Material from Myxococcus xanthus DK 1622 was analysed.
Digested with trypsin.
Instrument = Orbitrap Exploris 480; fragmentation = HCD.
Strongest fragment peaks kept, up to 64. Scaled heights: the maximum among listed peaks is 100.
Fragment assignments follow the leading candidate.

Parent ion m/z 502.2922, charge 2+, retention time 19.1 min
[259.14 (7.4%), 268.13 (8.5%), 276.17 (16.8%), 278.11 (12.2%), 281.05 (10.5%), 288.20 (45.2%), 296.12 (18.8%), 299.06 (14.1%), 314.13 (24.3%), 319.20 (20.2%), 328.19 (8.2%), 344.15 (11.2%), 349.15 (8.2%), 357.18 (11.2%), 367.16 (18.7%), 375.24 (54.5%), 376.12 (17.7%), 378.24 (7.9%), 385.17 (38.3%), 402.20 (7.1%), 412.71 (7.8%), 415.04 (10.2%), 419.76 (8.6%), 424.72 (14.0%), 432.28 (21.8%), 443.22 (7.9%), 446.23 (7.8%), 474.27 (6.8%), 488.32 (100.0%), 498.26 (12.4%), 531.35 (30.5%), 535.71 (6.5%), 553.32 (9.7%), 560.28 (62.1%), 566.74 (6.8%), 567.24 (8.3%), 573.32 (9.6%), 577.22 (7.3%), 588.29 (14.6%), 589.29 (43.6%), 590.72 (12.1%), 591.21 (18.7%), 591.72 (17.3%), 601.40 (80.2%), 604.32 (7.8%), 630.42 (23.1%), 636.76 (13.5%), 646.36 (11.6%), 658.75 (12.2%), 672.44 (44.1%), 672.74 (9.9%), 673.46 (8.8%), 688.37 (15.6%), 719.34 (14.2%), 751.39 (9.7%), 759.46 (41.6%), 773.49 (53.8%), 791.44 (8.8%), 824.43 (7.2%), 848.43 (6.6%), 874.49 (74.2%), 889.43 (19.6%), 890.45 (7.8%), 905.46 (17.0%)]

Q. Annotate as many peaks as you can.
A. 259.14 -> y2-NH3 | 276.17 -> y2 | 314.13 -> b3-H2O | 378.24 -> y7-H2O++ | 385.17 -> b4-H2O | 488.32 -> y4 | 498.26 -> b5-H2O | 601.40 -> y5 | 672.44 -> y6 | 773.49 -> y7

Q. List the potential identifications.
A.
1. ETTALIVTR	99%
Probable second peptide in the scan: MDEVVLATK [z=2] - 319.20 -> y3 | 376.12 -> b3 | 432.28 -> y4 | 531.35 -> y5 | 630.42 -> y6 | 759.46 -> y7 | 874.49 -> y8